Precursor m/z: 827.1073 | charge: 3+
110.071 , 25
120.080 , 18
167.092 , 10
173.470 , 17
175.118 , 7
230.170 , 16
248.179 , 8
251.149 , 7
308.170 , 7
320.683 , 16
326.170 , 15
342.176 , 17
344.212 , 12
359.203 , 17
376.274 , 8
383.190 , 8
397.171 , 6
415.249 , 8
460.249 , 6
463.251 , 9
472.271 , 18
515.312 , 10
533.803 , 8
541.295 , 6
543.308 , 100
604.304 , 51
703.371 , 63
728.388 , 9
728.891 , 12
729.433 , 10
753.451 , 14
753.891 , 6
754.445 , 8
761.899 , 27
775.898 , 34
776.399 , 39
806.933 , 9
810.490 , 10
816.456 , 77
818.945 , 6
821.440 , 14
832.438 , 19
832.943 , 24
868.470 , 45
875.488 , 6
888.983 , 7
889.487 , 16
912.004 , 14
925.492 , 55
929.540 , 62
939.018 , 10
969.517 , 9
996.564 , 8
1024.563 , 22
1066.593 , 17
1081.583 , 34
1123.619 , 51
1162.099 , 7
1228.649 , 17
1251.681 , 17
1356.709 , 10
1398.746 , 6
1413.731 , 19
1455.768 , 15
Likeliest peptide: (tmt)-NAGAPIDGVGFQGHLIVGSTPSR (0.90)
PTMs: a TMT 6/10/11-plex tag on the N-terminus; Chemical formula: C106[13C]4H176N31[15N]O33; Theoretical neutral mass: 2478.3182 Da; Intensity explained: 83%; Bond coverage: 19 of 22; Protein: Beta-xylanase (CTHT_0050050, G0SBF1); Organism: Chaetomium thermophilum
Fragment matches: 175.118 -> y1, 359.203 -> y3, 460.249 -> y4, 604.304 -> y6, 703.371 -> y7, 816.456 -> y8, 929.540 -> y9, 1066.593 -> y10, 533.803 -> y10^2+, 1123.619 -> y11, 1251.681 -> y12, 1398.746 -> y13, 1455.768 -> y14, 728.388 -> y14^2+, 344.212 -> b1, 415.249 -> b2, 472.271 -> b3, 543.308 -> b4, 753.451 -> b6, 868.470 -> b7, 925.492 -> b8, 1024.563 -> b9, 1081.583 -> b10, 1228.649 -> b11, 1356.709 -> b12, 1413.731 -> b13, 775.898 -> b14^2+, 832.438 -> b15^2+, 888.983 -> b16^2+, 342.176 -> y3-NH3, 515.312 -> a4, 996.564 -> a9, 821.440 -> p-NH3^3+, 251.149 -> internal HL, 308.170 -> internal GHL, 326.170 -> internal PID, 383.190 -> internal PIDG, 110.071 -> H immonium, 120.080 -> F immonium, 230.170 -> intact tag, 728.891 -> y14^2+ isotope, 776.399 -> b14^2+ isotope, 832.943 -> b15^2+ isotope

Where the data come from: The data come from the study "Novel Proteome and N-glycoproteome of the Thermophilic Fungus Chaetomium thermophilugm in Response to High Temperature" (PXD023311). Sample origin: Thermochaetoides thermophila. Recorded for this sample: strain: CGMCC 3.17990; material: mycelium; medium: CCM medium; time: 3 days growth; temperature: 30, 50 and 55 °C mixed in one TMT set; fraction: 5. Enzyme: trypsin. Instrument = Q Exactive Plus; fragmentation = HCD.